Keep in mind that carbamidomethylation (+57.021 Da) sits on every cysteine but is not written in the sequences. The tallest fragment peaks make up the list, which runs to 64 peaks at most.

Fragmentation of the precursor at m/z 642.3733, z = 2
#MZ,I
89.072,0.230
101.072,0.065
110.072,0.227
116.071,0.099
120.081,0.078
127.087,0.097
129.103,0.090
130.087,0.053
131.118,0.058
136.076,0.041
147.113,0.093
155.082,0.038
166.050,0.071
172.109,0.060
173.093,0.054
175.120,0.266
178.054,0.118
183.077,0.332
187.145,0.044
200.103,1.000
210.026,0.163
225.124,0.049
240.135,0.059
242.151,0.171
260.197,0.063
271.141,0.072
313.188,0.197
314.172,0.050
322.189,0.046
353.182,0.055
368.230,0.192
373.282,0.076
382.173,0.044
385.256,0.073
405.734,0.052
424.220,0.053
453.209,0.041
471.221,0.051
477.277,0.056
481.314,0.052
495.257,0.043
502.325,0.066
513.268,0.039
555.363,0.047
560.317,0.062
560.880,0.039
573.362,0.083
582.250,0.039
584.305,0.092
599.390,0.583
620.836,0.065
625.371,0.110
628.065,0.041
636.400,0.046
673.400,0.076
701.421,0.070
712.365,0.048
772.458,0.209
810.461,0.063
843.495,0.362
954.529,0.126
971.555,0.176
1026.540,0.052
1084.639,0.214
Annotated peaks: imm Q (101.072) | y1-H2O (129.103) | y1-NH3 (130.087) | y1 (147.113) | a2 (172.109) | b2-NH3 (183.077) | b2 (200.103) | internal-QL (242.151) | y2 (260.197) | internal-QAA (271.141) | b3 (313.188) | internal-AEL (314.172) | y3 (373.282) | b4-NH3 (424.220) | y9-H2O++ (477.277) | b5-NH3 (495.257) | y4 (502.325) | y5 (573.362) | y6 (701.421) | y7 (772.458) | y8 (843.495) | y9-NH3 (954.529) | y9 (971.555) | y10 (1084.639)
Proposed peptide: AQLQAAQAELIK (confidence 0.99)
Chemical formula: C56H98N16O18; Calculated monoisotopic mass: 1282.7245 Da; Error: +5.9 ppm; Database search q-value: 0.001; Protein match: Toluene efflux pump periplasmic linker protein TtgA (ttgA, A0A0S4KRY5); Position in protein: 153-164; Neutral mass: 1282.732 Da; Stretches of unproven order: A1-Q2

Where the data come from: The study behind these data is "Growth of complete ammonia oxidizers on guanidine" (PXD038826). Sample source (organism): Candidatus Nitrospira inopinata. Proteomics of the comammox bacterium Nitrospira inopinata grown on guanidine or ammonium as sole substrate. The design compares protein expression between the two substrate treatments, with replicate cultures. Protease used: trypsin. Measured on Q Exactive HF (HCD).